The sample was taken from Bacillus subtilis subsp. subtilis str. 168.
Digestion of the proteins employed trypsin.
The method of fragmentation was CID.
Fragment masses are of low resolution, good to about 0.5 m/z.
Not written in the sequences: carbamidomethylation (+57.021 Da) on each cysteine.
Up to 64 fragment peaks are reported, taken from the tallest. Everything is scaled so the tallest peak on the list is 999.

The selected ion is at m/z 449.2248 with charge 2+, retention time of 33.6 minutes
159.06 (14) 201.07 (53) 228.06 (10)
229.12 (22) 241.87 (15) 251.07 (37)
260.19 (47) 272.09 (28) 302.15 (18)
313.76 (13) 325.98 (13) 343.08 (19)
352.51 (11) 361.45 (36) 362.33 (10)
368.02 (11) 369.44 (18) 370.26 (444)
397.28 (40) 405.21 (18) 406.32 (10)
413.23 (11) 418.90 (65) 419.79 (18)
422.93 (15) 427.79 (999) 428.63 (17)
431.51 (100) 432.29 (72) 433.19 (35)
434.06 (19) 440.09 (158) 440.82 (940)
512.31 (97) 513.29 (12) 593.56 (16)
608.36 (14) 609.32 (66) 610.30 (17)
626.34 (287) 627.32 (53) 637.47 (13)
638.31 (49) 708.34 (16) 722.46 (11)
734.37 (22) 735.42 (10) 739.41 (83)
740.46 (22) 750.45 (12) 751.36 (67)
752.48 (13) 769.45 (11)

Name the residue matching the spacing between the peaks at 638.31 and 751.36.
Peak-to-peak difference 113.05; matches leucine or isoleucine (L/I), residue mass 113.08.

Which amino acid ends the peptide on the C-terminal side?
K (lysine).

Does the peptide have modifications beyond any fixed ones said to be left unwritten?
Yes, carbamylation on the N-terminus.

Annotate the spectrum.
y2 +LK 260.19
y3 +H 397.28
y4 +D 512.31
y5 +N 626.34
y6 +I 739.41
y6(2+) 370.26
b2 +[Carbamyl]-DI 272.09
b5 +NDH 638.31
b6 +L 751.36
y5-NH3 609.32
b6-NH3 734.37
p-H2O(2+) 440.09
y4 M+1 513.29
y5-NH3 M+1 610.30
y5 M+1 627.32
b6-NH3 M+1 735.42
y6 M+1 740.46
b6 M+1 752.48

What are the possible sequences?
  [Carbamyl]-DINDHLK | 0.85

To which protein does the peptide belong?
Uncharacterized protein YabR (yabR, P37560), residues 45 to 51.

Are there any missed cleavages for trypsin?
There are none.

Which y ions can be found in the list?
y2, y3, y4, y5 and y6.